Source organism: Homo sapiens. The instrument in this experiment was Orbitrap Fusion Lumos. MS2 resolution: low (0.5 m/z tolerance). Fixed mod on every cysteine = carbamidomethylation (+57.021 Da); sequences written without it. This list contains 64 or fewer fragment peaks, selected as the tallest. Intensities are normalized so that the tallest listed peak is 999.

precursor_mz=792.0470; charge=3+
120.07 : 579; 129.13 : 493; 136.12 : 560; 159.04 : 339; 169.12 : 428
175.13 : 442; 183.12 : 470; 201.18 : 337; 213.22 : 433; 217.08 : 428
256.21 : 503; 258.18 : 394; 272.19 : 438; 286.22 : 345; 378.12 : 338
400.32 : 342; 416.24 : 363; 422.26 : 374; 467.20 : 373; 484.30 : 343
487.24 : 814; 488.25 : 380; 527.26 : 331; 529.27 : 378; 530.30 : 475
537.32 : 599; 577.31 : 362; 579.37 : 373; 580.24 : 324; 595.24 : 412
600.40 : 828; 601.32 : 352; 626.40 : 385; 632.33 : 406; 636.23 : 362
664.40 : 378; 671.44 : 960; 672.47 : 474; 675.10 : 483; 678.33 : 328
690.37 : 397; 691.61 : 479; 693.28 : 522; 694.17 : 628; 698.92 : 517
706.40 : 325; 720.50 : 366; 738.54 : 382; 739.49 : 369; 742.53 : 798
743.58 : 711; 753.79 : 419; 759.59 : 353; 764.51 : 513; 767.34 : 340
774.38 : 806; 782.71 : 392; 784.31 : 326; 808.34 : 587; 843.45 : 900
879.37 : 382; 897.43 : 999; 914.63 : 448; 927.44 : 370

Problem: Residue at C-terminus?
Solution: R, that is, arginine.

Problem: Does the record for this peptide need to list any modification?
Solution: Yes. Reportable: phosphorylation on S12.

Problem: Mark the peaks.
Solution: 175.13 = y1; 416.24 = y4; 487.24 = y5; 600.40 = y6; 671.44 = y7; 742.53 = y8; 843.45 = y9; 914.63 = y10; 527.26 = b6; 784.31 = b9; 897.43 = b10; 159.04 = a2; 759.59 = p-H3PO4 3+; 601.32 = y6 isotope; 672.47 = y7 isotope

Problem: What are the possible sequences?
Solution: ADGGPEAGELPS(+79.97)IGEATAALALAGR
Confidence in the match: very strong, 98%

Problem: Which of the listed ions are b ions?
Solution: b6, b9 and b10.

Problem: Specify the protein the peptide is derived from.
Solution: Pleckstrin homology-like domain family B member 1 (PHLDB1, Q86UU1), residues 627 to 651.

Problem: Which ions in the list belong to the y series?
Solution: y1, y4, y5, y6, y7, y8, y9 and y10.

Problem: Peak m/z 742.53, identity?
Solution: The peak at m/z 742.53 comes from y8, that is, the last 8 residues (AALALAGR), charge 1+.